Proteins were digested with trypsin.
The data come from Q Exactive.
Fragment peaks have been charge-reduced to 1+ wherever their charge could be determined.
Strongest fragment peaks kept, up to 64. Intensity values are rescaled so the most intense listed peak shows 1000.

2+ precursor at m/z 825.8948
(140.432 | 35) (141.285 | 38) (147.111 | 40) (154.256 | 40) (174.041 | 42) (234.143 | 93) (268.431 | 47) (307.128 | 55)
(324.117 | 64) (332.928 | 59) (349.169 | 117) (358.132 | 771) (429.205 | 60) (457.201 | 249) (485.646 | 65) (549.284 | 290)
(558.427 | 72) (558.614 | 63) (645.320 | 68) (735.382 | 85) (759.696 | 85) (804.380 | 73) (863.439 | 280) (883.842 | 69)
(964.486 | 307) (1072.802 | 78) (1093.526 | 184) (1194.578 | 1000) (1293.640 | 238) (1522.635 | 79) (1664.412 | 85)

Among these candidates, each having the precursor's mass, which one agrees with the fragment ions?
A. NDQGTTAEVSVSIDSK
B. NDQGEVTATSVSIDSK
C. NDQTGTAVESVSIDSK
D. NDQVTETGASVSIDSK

Choose D, NDQVTETGASVSIDSK.

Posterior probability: 99%
Fragment annotation:
* 1194.58 = y12
* 358.13 = b3
* 964.49 = y10
* 549.28 = y5
* 863.44 = y9
* 457.20 = b4
* 1293.64 = y13
* 1093.53 = y11
* 349.17 = y3
* 234.14 = y2
* 735.38 = y7
* 429.21 = a4
* 147.11 = y1